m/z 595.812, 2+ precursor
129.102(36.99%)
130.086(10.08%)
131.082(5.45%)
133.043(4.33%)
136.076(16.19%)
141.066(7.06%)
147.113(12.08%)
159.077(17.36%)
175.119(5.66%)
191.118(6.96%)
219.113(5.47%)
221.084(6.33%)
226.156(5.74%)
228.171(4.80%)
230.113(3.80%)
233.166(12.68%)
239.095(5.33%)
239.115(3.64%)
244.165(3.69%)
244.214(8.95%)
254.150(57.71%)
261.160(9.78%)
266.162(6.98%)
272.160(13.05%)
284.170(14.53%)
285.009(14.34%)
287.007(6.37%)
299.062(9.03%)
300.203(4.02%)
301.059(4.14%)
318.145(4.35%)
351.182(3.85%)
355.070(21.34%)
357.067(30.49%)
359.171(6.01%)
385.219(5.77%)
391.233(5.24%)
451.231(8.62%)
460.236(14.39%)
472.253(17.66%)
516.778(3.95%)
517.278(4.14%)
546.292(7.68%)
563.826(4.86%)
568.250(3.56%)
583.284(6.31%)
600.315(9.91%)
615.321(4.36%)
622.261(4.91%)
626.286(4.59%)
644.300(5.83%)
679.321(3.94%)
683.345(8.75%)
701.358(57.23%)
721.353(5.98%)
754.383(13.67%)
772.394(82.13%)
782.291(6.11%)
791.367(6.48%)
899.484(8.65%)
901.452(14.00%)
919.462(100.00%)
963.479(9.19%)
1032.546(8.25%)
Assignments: 147.113 [y1]; 284.170 [y2]; 385.219 [y3]; 472.253 [y4]; 600.315 [y5]; 701.358 [y6]; 351.182 [y6(2+)]; 772.394 [y7]; 919.462 [y8]; 460.236 [y8(2+)]; 1032.546 [y9]; 516.778 [y9(2+)]; 159.077 [b2]; 272.160 [b3]; 129.102 [y1-H2O]; 130.086 [y1-NH3]; 266.162 [y2-H2O]; 583.284 [y5-NH3]; 683.345 [y6-H2O]; 754.383 [y7-H2O]; 901.452 [y8-H2O]; 451.231 [y8-H2O(2+)]; 141.066 [b2-H2O]; 254.150 [b3-H2O]; 131.082 [a2]; 244.165 [a3]; 191.118 [int FA-CO]; 219.113 [int FA]; 230.113 [int TQ]; 233.166 [int IF-CO]; 239.115 [int TH]; 261.160 [int IF]; 517.278 [y9(2+) isotope]
Proposed peptide: GTIFATQSTHK (prob. 99%)
Modifications: none
Calculated mass: 1189.6091 Da
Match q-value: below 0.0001
Protein match: Orn/Arg/Lys decarboxylase, putative (EHI_098380, C4LXC0)
Position in protein: 492-502
Precursor neutral mass: 1189.609 Da

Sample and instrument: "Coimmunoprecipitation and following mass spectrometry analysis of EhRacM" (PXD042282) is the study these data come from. Organism of origin: Entamoeba histolytica HM-1:IMSS. Sample details: strain: HM-1:IMSS; material: trophozoites; genotype: HA-EhRacM overexpression; treatment: DSP crosslinking; medium: BIS medium; extract: anti-HA co-immunoprecipitation eluate. Digestion protease: trypsin. Data were collected on Orbitrap Fusion Lumos.